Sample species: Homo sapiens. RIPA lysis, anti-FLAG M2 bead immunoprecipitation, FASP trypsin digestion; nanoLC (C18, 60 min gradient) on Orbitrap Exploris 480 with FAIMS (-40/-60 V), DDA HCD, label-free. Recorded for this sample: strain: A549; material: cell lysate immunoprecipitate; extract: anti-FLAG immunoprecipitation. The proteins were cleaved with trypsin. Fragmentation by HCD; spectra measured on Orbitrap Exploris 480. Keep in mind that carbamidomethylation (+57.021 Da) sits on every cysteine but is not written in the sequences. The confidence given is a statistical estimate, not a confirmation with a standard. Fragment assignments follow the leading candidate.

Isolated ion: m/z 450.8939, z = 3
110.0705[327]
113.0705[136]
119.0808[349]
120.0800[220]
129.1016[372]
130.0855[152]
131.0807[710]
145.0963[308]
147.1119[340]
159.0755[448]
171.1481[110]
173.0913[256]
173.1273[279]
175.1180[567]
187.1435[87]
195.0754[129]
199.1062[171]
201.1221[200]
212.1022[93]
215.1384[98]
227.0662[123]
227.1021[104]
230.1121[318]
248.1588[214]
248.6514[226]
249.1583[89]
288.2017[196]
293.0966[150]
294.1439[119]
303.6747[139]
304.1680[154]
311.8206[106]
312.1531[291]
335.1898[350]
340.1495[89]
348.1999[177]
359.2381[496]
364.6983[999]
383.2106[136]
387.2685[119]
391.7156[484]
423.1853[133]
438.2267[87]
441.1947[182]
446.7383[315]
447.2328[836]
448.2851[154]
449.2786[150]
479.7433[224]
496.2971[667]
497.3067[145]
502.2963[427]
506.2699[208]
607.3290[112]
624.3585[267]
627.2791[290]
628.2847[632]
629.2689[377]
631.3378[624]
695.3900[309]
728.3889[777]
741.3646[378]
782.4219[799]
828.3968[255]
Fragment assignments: {"175.1180": "y1 +R", "288.2017": "y2 +L", "359.2381": "y3 +A", "496.2971": "y4 +H", "248.6514": "y4^2", "624.3585": "y5 +Q", "695.3900": "y6 +A", "348.1999": "y6^2", "782.4219": "y7 +S", "391.7156": "y7^2", "506.2699": "y9^2 +TQ", "227.0662": "b2 +[-18.0106]-ED", "340.1495": "b3 +I", "441.1947": "b4 +T", "607.3290": "y5-NH3", "304.1680": "y5-NH3^2", "446.7383": "y8-H2O^2", "447.2328": "y8-NH3^2", "423.1853": "b4-H2O", "312.1531": "a3", "110.0705": "immonium H"}
Possible peptides: {"[-18.0106]-EDITQSAQHALR": "75%", "something unlisted": "25%"}
Neutral mass: 1349.660 Da